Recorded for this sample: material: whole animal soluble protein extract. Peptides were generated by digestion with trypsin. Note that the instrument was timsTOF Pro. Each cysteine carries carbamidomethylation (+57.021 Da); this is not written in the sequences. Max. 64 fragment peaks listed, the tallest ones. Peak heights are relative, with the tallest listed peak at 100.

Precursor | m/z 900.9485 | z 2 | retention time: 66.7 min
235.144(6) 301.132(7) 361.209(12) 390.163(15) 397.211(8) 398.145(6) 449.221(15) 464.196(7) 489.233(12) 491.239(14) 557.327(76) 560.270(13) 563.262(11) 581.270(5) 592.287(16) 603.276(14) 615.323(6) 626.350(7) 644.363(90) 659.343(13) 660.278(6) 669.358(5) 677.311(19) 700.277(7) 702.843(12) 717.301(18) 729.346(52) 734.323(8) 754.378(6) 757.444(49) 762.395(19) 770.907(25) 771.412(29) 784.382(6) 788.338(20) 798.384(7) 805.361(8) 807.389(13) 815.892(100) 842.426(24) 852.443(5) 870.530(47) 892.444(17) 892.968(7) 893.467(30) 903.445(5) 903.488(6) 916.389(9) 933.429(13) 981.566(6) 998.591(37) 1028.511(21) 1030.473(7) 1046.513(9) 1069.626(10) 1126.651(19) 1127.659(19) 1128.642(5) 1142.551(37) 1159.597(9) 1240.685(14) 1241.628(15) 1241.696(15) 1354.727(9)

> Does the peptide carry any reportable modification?
None.

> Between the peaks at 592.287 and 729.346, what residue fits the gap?
The spacing comes out at 137.059. That corresponds to histidine (H), residue mass 137.059.

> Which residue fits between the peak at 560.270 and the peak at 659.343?
The separation is 99.073, consistent with valine (V) at residue mass 99.068.

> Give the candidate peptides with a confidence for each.
GLPEYVNWLHTQGMR, probability 99%

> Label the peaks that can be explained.
491.239  y4
592.287  y5
729.346  y6
842.426  y7
1028.511  y8
1142.551  y9
1241.628  y10
702.843  y11^2
815.892  y13^2
397.211  b4
560.270  b5
659.343  b6
563.262  y9-17^2
807.389  y13-17^2
892.444  parent-17^2
390.163  int. PEY
489.233  int. PEYV
603.276  int. PEYVN

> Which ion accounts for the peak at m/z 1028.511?
The ion at m/z 1028.511 is y8, corresponding to the last 8 residues (WLHTQGMR), charge 1+.

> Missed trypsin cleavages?
No.

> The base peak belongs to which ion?
m/z 815.892 is identified as y13^2, representing the last 13 residues (PEYVNWLHTQGMR), charge 2+.